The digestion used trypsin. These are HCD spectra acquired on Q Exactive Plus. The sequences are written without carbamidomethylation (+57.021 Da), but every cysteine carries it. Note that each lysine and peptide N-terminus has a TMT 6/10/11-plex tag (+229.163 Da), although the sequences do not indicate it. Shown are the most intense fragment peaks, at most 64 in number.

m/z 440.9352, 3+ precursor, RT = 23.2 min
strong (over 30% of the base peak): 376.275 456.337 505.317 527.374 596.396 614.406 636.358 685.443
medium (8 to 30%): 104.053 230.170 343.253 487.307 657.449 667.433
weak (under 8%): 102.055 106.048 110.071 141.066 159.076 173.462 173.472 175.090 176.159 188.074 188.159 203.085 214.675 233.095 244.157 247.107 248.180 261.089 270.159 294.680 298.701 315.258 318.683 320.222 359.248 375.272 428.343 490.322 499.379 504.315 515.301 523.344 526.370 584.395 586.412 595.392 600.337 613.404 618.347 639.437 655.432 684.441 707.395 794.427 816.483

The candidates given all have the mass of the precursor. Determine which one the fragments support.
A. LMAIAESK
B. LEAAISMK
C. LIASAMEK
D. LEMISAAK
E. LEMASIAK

Option C.

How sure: 0.99
Ion assignments:
102.055	Imm-E
104.053	Imm-M
141.066	internal-AS-H2O
159.076	internal-AS
175.090	internal-AM-CO
203.085	internal-AM
230.170	whole tag
233.095	internal-ME-CO
244.157	y(2)-H2O++
261.089	internal-ME
315.258	a(1)
318.683	y(3)++
343.253	b(1)
359.248	y(1)-NH3
376.275	y(1)
428.343	a(2)
456.337	b(2)
487.307	y(2)-H2O
499.379	a(3)
505.317	y(2)
527.374	b(3)
586.412	a(4)
596.396	b(4)-H2O
614.406	b(4)
618.347	y(3)-H2O
636.358	y(3)
657.449	a(5)
667.433	b(5)-H2O
685.443	b(5)
707.395	y(4)
794.427	y(5)
816.483	b(6)